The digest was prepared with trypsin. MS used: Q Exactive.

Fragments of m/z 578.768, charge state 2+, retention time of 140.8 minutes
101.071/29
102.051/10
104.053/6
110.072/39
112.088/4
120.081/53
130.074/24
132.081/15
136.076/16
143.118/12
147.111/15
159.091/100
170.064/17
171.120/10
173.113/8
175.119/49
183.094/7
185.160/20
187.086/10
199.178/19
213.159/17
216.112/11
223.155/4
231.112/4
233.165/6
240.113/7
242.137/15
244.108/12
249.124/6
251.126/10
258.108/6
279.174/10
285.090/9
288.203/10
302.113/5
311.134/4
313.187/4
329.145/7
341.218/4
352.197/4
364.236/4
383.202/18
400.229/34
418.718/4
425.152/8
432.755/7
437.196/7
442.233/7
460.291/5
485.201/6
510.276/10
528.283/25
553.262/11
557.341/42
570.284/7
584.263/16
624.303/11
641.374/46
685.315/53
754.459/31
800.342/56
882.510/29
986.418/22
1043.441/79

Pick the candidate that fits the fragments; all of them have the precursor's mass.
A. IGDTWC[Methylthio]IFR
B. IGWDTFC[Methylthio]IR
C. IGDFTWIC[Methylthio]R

Answer: B (IGWDTFC[Methylthio]IR). b and y ions matched: 4 for A, 8 for B and 4 for C.

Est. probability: 99%
Fragment matches: 175.119 y1 | 288.203 y2 | 437.196 y3 | 584.263 y4 | 685.315 y5 | 800.342 y6 | 986.418 y7 | 1043.441 y8 | 485.201 y7-NH3 2+ | 143.118 a2 | 216.112 int GW-CO | 231.112 int TF-H2O | 244.108 int GW | 249.124 int TF | 302.113 int WD | 112.088 imm R-NH3 | 120.081 imm F | 159.091 imm W